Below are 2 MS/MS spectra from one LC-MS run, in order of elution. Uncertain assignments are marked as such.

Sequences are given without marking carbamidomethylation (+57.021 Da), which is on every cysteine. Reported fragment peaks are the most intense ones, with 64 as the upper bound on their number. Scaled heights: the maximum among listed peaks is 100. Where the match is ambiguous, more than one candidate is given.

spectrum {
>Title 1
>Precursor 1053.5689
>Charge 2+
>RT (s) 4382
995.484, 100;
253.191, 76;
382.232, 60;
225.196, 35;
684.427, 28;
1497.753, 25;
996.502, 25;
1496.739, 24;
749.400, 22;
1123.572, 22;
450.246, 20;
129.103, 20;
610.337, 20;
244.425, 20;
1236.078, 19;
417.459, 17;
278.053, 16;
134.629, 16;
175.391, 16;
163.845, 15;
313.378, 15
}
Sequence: [Delta:H(2)C(2)]-LLEIDPYLKPYAVDFQR
Estimated confidence: low
Precursor neutral mass: 2105.123 Da
Assignments: 225.20 = a2, 253.19 = b2, 382.23 = b3, 450.25 = y3, 610.34 = b5, 995.48 = y8, 1123.57 = y9

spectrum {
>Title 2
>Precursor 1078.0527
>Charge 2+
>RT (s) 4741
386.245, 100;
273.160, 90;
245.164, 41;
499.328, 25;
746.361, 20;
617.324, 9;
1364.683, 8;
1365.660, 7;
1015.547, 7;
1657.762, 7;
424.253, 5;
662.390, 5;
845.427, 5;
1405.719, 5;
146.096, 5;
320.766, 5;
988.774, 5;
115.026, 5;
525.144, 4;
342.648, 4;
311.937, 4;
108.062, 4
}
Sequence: [Delta:H(2)C(2)]-VFLIYEGYEGLVEGGENIK
Estimated confidence: fairly high
Precursor error: +1.1 ppm
Share of listed intensity explained: 84%
Protein match: ATP-dependent 6-phosphofructokinase, liver type (PFKL, P17858)
Precursor neutral mass: 2154.091 Da
Assignments: 245.16 = a2, 273.16 = b2, 386.25 = b3, 499.33 = b4, 617.32 = y6, 662.39 = b5, 746.36 = y7, 845.43 = y8, 1015.55 = y10, 1364.68 = y13

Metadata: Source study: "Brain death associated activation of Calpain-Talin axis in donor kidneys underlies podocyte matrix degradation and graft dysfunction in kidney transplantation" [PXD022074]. Origin (species): Homo sapiens. Experimental condition: run type: fraction series; material: kidney cortex biopsy, pooled; fraction: gel slice 10. Proteolysis was carried out with trypsin. Spectrometer: Q Exactive HF.